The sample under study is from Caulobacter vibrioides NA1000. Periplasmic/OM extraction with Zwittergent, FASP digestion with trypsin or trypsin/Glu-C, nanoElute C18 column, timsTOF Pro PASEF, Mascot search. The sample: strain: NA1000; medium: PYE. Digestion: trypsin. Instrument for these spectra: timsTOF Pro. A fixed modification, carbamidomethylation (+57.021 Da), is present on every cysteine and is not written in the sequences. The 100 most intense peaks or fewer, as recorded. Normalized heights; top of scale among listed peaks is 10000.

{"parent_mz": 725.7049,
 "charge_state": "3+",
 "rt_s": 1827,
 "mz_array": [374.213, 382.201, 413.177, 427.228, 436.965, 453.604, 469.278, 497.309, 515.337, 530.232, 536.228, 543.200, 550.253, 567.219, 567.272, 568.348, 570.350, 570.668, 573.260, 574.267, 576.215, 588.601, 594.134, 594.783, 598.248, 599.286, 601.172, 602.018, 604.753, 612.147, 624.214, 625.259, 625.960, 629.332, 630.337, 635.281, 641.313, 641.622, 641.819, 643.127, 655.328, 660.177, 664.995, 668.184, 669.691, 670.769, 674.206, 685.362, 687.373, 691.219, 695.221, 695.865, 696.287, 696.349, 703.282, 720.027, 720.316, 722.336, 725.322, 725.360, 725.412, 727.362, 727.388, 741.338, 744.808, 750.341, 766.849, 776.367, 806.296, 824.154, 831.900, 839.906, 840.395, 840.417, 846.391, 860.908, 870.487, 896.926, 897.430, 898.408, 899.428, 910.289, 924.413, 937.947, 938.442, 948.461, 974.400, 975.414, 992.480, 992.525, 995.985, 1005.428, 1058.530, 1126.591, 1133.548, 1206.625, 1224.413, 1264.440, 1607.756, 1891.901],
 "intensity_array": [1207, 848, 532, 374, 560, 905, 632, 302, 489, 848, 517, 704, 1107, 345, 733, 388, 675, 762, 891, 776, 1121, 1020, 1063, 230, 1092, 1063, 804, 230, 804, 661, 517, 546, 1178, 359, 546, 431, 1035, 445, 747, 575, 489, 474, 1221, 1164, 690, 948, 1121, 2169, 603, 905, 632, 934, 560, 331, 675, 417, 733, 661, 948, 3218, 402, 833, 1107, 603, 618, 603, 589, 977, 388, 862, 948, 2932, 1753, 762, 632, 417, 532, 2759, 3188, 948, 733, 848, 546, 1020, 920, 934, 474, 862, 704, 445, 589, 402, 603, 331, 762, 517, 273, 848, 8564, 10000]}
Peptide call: ALVVNAGCANSFTGKPGADAVR
Match confidence: highly likely, 90%
Modified residues: only the fixed ones
Elemental formula: C92H151N29O30S
Theoretical neutral mass: 2174.0902 Da
Share of listed intensity explained: 36%
Cleavages seen: 8 of 21
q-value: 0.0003
Taxon: Caulobacter vibrioides
Precursor neutral mass: 2174.093 Da
Residues the ladder does not order: A1-L2, G7-C8, A9-T13, G14-K15, P16-R22
Identified fragments:
ion	m/z
y9-NH3²⁺	427.228
b5	497.309
b6	568.348
y7	685.362
y14²⁺	695.865
precursor-NH3³⁺	720.027
y17²⁺	839.906
y9	870.487
y18²⁺	896.926
y18²⁺ iso1	897.430
y19-NH3²⁺	937.947
y19-NH3²⁺ iso1	938.442
b21-NH3²⁺	992.480
y20²⁺	995.985
y16	1607.756
y19	1891.901